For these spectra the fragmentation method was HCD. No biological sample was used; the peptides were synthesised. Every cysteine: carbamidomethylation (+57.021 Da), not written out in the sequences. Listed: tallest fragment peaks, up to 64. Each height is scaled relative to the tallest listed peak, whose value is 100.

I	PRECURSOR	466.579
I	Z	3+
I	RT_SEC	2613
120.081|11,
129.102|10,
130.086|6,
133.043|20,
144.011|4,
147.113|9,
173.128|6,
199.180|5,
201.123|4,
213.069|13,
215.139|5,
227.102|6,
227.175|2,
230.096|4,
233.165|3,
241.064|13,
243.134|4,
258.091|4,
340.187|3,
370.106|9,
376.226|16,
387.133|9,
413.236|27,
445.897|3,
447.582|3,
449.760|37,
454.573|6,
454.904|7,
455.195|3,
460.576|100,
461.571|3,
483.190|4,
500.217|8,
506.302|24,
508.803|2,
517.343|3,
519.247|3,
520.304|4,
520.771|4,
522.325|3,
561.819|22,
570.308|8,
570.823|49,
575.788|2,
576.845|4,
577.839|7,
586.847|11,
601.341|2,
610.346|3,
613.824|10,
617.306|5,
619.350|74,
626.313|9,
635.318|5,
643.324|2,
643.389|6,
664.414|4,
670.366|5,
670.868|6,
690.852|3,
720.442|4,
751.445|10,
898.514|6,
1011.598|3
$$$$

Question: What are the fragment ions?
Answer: [(147.113, "y1"), (517.343, "y4"), (664.414, "y5"), (751.445, "y6"), (376.226, "y6²⁺"), (898.514, "y7"), (449.760, "y7²⁺"), (1011.598, "y8"), (506.302, "y8²⁺"), (570.823, "y9²⁺"), (619.350, "y10²⁺"), (413.236, "y10³⁺"), (258.091, "b2"), (387.133, "b3"), (500.217, "b4"), (519.247, "b8²⁺"), (575.788, "b9²⁺"), (626.313, "b10²⁺"), (129.102, "y1-H2O"), (130.086, "y1-NH3"), (561.819, "y9-H2O²⁺"), (610.346, "y10-H2O²⁺"), (617.306, "b10-H2O²⁺"), (133.043, "a1"), (230.096, "a2"), (460.576, "prec-H2O³⁺"), (215.139, "internal-LT"), (227.102, "internal-PE"), (243.134, "internal-EL"), (340.187, "internal-PEL"), (120.081, "immonium F")]

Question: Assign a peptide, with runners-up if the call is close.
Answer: CPELFSFRLTK
Confidence: 99%
Next best: none found